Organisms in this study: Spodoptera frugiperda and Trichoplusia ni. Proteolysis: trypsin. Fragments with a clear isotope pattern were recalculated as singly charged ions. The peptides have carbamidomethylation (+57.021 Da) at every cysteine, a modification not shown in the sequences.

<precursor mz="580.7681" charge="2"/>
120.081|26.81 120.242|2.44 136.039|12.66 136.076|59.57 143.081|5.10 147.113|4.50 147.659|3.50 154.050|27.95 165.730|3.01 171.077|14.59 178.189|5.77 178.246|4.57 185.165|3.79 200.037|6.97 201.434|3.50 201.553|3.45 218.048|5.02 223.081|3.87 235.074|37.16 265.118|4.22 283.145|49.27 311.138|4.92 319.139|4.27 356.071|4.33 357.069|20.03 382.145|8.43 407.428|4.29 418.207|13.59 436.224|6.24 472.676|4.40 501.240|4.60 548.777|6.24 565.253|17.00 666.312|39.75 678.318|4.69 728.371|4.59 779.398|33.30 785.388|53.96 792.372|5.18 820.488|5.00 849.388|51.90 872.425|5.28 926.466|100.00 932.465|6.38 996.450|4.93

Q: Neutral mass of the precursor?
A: The value is 1159.522 Da, the product of (m/z − 1.00728) and 2.

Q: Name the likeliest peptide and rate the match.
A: SM[+15.9949]FLTEGTMK, good, 95%

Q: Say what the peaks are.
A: imm. F (120.081), y(1) (147.113), b(2)-CH4SO (171.077), b(2) (235.074), b(3) (382.145), y(4)-H2O (418.207), y(4) (436.224), y(6) (666.312), y(7) (779.398), y(8) (926.466)